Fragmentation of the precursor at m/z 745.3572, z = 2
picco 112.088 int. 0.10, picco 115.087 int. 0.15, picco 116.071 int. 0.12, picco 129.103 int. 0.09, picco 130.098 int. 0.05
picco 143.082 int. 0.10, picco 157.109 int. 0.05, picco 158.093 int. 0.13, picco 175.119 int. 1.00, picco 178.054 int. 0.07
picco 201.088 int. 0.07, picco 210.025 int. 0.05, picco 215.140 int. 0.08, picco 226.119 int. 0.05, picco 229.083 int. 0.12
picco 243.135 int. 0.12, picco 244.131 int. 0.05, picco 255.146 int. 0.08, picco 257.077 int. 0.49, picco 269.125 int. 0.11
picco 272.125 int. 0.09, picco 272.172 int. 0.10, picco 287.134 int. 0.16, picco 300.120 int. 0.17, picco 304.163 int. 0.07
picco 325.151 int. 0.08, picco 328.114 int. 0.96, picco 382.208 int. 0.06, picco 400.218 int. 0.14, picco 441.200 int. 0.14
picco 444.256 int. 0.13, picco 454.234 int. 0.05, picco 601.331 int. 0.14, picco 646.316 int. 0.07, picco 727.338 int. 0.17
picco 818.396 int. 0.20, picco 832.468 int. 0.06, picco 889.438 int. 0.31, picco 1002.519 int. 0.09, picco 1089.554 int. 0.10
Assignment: AAEESIAATSDATPR 90%
Modifications: none | Molecular formula: C60H100N18O26 | Error: -3.9 ppm | Backbone bonds with an ion: 10 of 14 | Measured neutral mass: 1488.700 Da
Matched peaks:
y1	175.119
y9	889.438
y8	818.396
a2	115.087
y4	444.256
y1-NH3	158.093
b2	143.082
immonium R-NH3	112.088
y11	1089.554
y2	272.172
b3	272.125
y10	1002.519
y2-NH3	255.146
int(AE)	201.088
y6	646.316
y1-H2O	157.109
a3	244.131

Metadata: Sampled organism(s): Mycolicibacterium smegmatis MC2 155. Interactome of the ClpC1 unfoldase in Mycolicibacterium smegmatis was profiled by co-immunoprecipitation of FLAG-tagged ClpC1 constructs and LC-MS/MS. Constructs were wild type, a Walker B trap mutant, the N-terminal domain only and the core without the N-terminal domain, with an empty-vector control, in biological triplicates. Recorded for this sample: strain: MC2155; treatment: anti-FLAG co-immunoprecipitation. Protein cleavage by trypsin. Instrument = Q Exactive.